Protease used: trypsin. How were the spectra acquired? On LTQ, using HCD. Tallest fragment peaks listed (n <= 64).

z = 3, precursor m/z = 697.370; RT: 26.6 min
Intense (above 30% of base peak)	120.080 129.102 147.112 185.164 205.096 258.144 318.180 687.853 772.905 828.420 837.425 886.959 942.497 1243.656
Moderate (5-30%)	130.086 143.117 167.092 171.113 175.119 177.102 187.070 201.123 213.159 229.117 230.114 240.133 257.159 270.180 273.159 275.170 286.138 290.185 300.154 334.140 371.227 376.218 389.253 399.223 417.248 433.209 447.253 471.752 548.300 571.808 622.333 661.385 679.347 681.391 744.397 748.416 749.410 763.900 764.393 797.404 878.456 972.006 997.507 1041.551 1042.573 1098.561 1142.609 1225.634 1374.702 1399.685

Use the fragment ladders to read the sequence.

The precursor has m/z 697.370 and charge 3+, which gives a neutral mass of 2089.088 Da.

y series, reading in from the C-terminus, initial value water plus a proton (19.018):
y1 147.112: +128.094 = K
y2 275.170: +128.058 = Q
y3 376.218: +101.048 = T
y4 447.253: +71.035 = A
y5 548.300: +101.047 = T
y6 661.385: +113.085 = L/I
y7 748.416: +87.031 = S
y8 942.497: +194.081 = H(+57.02)
y10 1142.609: +200.112 = perhaps L/I + S, or T + V (order unknown)
y11 1243.656: +101.047 = T
y12 1374.702: +131.046 = M
Last y ion to whole peptide (MH+): 715.39 = a gap (residues unknown)

b ladder, read from the N-terminal end, beginning with a proton (1.007):
b2 205.096: +204.089 = perhaps F + G (order unknown)
b3 318.180: +113.084 = L/I
b4 417.248: +99.068 = V

Across the two ladders, b 417.248 to the complement of y 1374.702: 299.15 = perhaps L/I + W (order unknown)

From these steps alone: {204.089}LV{299.15}MT{200.112}H[+57.0215]SLTATQK. Any L could be I.

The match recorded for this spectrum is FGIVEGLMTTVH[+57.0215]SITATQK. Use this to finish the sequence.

204.089: FG, 204.090 by calculation
299.15: EGL, 299.148 by calculation
200.112: TV, 200.116 by calculation
Its calculated mass is 2089.088 Da, and the precursor gives 2089.088.

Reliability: very likely
Fragment ions:
- 120.080: immonium F
- 129.102: y1-H2O
- 130.086: y1-NH3
- 143.117: int. GI-CO
- 147.112: y1
- 171.113: int. GI
- 177.102: a2
- 185.164: int. IV-CO
- 187.070: int. EG
- 201.123: int. TV
- 205.096: b2
- 213.159: int. IV
- 229.117: int. VE
- 230.114: int. TQ
- 257.159: y2-H2O
- 258.144: y2-NH3
- 270.180: int. GIV
- 275.170: y2
- 286.138: int. VEG
- 290.185: a3
- 300.154: int. EGL
- 318.180: b3
- 334.140: int. MTT
- 376.218: y3
- 389.253: a4
- 399.223: int. GIVE
- 417.248: b4
- 433.209: int. MTTV
- 447.253: y4
- 471.752: y8++
- 548.300: y5
- 571.808: y10++
- 622.333: y11++
- 661.385: y6
- 687.853: y12++
- 744.397: y13++
- 748.416: y7
- 763.900: y14-H2O++
- 764.393: y14-NH3++
- 772.905: y14++
- 828.420: y15-H2O++
- 837.425: y15++
- 886.959: y16++
- 942.497: y8
- 972.006: y18++
- 1142.609: y10
- 1243.656: y11
- 1374.702: y12